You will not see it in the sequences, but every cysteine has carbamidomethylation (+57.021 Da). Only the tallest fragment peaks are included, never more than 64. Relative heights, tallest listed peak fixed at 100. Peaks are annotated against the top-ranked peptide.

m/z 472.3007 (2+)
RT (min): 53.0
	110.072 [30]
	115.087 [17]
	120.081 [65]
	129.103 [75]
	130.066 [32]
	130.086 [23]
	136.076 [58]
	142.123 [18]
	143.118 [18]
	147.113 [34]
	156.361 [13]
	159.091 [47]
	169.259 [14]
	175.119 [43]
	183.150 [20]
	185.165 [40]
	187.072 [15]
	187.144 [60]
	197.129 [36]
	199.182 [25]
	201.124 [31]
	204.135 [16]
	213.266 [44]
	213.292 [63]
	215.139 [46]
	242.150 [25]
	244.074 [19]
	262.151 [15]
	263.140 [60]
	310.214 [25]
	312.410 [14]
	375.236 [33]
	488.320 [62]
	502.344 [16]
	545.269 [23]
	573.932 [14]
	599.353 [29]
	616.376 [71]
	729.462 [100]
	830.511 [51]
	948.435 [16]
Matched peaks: 175.119 = y1 +R, 262.151 = y2 +S, 375.236 = y3 +I, 488.320 = y4 +L, 616.376 = y5 +Q, 729.462 = y6 +L, 830.511 = y7 +T, 215.139 = b2 +LT, 599.353 = y5-17, 197.129 = b2-18, 310.214 = b3-18, 187.144 = a2
Leading candidate: LTLQLISR (0.99)
Modifications: none; Precursor error: +0.7 ppm; Intensity explained: 39%; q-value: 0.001; Neutral mass: 942.587 Da; Residues whose order the peaks leave open: none

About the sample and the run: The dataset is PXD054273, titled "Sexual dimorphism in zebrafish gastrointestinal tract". The sample is from Danio rerio. Recorded for this sample: material: gastrointestinal tract. Proteolysis: trypsin. Fragmentation was carried out by HCD, with Q Exactive HF as the instrument.